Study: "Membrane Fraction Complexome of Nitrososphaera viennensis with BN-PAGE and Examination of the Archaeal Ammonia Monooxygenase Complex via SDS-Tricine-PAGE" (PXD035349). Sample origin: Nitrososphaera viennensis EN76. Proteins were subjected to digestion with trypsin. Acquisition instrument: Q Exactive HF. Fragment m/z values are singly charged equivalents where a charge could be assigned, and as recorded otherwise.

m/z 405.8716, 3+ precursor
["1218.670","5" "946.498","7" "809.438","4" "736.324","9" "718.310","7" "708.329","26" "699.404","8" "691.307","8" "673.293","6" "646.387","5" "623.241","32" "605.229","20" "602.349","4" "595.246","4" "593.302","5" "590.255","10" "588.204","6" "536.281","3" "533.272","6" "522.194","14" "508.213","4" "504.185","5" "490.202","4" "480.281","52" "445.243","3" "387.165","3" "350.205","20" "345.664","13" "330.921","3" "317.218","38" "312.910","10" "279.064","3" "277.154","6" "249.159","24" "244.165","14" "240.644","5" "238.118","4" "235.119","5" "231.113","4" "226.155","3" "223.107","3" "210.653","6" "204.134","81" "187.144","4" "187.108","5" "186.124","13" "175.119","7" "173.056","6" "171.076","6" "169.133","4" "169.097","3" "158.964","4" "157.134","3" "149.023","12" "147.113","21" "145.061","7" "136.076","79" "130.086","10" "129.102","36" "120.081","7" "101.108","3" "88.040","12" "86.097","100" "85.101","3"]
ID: DGPHDTIYIGK (0.99)
PTMs: none
Calculated monoisotopic mass: 1214.5932 Da
Intensity explained: 74%
Source protein: DNA/RNA-binding protein Alba (albA2, A0A060HN46)
Residues: 20-30
Taxon: Nitrososphaera viennensis
Order not shown by the fragments: D1-G2
Fragment annotation:
147.11	y1
204.13	y2
317.22	y3
480.28	y4
240.64	y4++
809.44	y7
946.50	y8
173.06	b2
522.19	b5
623.24	b6
736.32	b7
129.10	y1-H2O
130.09	y1-NH3
186.12	y2-H2O
187.11	y2-NH3
504.19	b5-H2O
605.23	b6-H2O
718.31	b7-H2O
88.04	a1
145.06	a2
595.25	a6
708.33	a7
235.12	int(PH)
249.16	int(IY-CO)
277.15	int(IY)
86.10	L/I immonium
101.11	K immonium
136.08	Y immonium